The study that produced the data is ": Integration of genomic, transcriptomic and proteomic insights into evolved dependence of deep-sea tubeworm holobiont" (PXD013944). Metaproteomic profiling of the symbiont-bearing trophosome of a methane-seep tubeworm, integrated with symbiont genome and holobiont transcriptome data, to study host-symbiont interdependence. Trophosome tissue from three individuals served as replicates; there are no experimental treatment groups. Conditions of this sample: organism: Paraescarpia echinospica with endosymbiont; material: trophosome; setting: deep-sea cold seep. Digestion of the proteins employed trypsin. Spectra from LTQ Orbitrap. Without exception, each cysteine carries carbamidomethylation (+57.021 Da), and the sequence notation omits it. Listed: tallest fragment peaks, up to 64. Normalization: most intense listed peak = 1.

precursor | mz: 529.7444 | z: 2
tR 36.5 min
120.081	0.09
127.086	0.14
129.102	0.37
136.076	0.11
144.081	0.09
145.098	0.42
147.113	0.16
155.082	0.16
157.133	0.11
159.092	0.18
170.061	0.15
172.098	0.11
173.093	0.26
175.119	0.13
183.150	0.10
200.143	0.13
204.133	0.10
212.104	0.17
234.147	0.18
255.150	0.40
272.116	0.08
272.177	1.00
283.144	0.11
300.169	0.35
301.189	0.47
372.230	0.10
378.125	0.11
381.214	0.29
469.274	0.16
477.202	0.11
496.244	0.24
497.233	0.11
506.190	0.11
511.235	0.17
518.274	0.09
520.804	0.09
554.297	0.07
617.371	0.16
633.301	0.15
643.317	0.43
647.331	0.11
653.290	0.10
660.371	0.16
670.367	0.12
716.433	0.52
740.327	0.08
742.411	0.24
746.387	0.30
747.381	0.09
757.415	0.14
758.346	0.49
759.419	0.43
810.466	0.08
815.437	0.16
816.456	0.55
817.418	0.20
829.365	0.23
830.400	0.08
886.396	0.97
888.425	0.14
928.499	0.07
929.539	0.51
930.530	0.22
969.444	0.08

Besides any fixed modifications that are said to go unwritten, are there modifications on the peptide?
No reportable modification.

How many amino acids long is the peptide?
10 amino acid residues.

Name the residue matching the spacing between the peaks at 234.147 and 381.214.
The gap amounts to 147.067; the matching residue is phenylalanine (F) at residue mass 147.068.

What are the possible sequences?
ATGADFDFSK (near certain, 99%)

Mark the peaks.
120.081 Imm-F; 129.102 y1-H2O+; 145.098 a2+; 147.113 y1+; 155.082 b2-H2O+; 173.093 b2+; 212.104 b3-H2O+; 234.147 y2+; 283.144 b4-H2O+; 381.214 y3+; 496.244 y4+; 643.317 y5+; 740.327 y6-H2O+; 758.346 y6+; 829.365 y7+; 886.396 y8+; 969.444 y9-H2O+